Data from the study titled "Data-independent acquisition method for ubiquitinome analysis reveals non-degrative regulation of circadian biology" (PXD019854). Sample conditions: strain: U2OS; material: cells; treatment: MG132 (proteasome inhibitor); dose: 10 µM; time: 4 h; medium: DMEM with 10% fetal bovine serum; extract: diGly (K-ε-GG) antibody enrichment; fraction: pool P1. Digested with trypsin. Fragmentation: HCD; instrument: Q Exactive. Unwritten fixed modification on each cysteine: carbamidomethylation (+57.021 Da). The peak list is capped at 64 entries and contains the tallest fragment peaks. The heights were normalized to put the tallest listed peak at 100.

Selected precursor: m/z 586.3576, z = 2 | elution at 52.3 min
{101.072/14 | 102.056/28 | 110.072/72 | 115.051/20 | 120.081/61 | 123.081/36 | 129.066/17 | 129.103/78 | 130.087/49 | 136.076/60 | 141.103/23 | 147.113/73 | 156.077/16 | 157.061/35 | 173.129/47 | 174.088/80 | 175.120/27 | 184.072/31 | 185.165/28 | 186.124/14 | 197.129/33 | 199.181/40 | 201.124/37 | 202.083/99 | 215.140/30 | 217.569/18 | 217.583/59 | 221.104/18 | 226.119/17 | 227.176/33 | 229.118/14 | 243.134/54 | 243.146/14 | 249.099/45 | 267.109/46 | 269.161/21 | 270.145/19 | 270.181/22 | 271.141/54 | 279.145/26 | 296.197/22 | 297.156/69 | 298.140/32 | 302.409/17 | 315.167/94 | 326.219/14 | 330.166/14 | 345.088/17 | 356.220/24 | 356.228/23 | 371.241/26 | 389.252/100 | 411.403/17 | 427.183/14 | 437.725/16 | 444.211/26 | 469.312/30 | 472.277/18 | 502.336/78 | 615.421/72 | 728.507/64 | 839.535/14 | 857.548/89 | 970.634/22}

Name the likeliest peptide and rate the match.
NSIEIIIK[+114.0429]K
Chance of being right: 0.99

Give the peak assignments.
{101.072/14 ? | 102.056/28 imm E | 110.072/72 ? | 115.051/20 ? | 120.081/61 ? | 123.081/36 ? | 129.066/17 ? | 129.103/78 y1-H2O | 130.087/49 y1-NH3 | 136.076/60 ? | 141.103/23 ? | 147.113/73 y1 | 156.077/16 ? | 157.061/35 ? | 173.129/47 internal SI-CO | 174.088/80 a2 | 175.120/27 ? | 184.072/31 b2-H2O | 185.165/28 ? | 186.124/14 ? | 197.129/33 ? | 199.181/40 internal II-CO | 201.124/37 internal SI | 202.083/99 b2 | 215.140/30 internal IE-CO | 217.569/18 ? | 217.583/59 ? | 221.104/18 ? | 226.119/17 ? | 227.176/33 internal II | 229.118/14 ? | 243.134/54 internal IE | 243.146/14 ? | 249.099/45 ? | 267.109/46 ? | 269.161/21 ? | 270.145/19 ? | 270.181/22 ? | 271.141/54 ? | 279.145/26 ? | 296.197/22 ? | 297.156/69 b3-H2O | 298.140/32 b3-NH3 | 302.409/17 ? | 315.167/94 b3 | 326.219/14 ? | 330.166/14 internal SIE | 345.088/17 ? | 356.220/24 internal IEI | 356.228/23 internal IK[+114.0429] | 371.241/26 y2-H2O | 389.252/100 y2 | 411.403/17 ? | 427.183/14 b4-NH3 | 437.725/16 ? | 444.211/26 b4 | 469.312/30 internal IIK[+114.0429] | 472.277/18 ? | 502.336/78 y3 | 615.421/72 y4 | 728.507/64 y5 | 839.535/14 y6-H2O | 857.548/89 y6 | 970.634/22 y7}

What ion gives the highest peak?
m/z 389.252: y2, the last 2 residues (KK), charge 1+.

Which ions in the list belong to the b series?
b2, b3 and b4.

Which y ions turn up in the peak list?
y1, y2, y3, y4, y5, y6 and y7.

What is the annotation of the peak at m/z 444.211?
m/z 444.211 is due to b4, that is, the first 4 residues (NSIE), charge 1+.